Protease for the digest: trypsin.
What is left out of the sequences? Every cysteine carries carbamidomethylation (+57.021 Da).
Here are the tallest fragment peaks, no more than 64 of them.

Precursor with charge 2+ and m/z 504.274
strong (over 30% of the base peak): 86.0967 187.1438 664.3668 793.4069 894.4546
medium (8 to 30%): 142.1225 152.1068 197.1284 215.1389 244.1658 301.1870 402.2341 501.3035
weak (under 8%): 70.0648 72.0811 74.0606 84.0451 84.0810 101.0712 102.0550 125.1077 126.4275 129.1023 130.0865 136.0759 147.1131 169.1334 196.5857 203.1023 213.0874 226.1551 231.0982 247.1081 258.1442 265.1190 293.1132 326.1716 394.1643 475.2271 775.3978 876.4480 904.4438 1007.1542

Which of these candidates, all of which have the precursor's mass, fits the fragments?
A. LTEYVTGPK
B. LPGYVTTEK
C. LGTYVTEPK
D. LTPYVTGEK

A, which is LTEYVTGPK.

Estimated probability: 99%
Peak annotations: {"imm. P": 70.0648, "imm. V": 72.0811, "imm. T": 74.0606, "imm. E-H2O": 84.0451, "imm. K-NH3": 84.0810, "imm. L/I": 86.0967, "imm. E": 102.0550, "y1-H2O+": 129.1023, "y1-NH3+": 130.0865, "imm. Y": 136.0759, "y1+": 147.1131, "a2+": 187.1438, "b2-H2O+": 197.1284, "TE-CO internal": 203.1023, "TE-H2O internal": 213.0874, "b2+": 215.1389, "y2-H2O+": 226.1551, "TE internal": 231.0982, "y2+": 244.1658, "VTG internal": 258.1442, "EY-CO internal": 265.1190, "EY internal": 293.1132, "y3+": 301.1870, "b3-H2O+": 326.1716, "y4+": 402.2341, "y5+": 501.3035, "y6+": 664.3668, "y7-H2O+": 775.3978, "y7+": 793.4069, "y8-H2O+": 876.4480, "y8+": 894.4546}